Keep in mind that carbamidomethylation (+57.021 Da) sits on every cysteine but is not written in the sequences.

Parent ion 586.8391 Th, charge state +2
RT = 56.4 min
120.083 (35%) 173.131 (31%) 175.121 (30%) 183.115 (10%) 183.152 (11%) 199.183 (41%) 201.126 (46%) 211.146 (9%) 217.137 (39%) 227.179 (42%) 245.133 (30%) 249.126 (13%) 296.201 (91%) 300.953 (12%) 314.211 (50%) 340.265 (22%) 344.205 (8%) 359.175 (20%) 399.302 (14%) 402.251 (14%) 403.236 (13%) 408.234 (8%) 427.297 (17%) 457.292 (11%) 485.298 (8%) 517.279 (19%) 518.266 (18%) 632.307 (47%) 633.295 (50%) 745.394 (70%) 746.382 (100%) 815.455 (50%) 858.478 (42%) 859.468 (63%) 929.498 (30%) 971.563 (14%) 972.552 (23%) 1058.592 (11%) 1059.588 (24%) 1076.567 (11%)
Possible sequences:
1. LSLLIDDIN(+0.98)R	good, 95%
Modifications: deamidation on N9
Calculated mass: 1171.6449 Da
Intensity explained: 57%
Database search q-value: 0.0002
Ions assigned: 746.382: y6 | 296.201: b3-H2O | 859.468: y7 | 633.295: y5 | 314.211: b3 | 201.126: b2 | 227.179: internal LL | 199.183: internal LL-CO | 173.131: a2 | 175.121: y1 | 1059.588: y9 | 972.552: y8 | 340.265: internal LLI | 518.266: y4 | 427.297: b4 | 399.302: a4 | 403.236: y3 | 183.115: b2-H2O

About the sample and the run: The digesting enzyme was trypsin. Peptides were fragmented with HCD and the spectra were recorded on Q Exactive HF-X.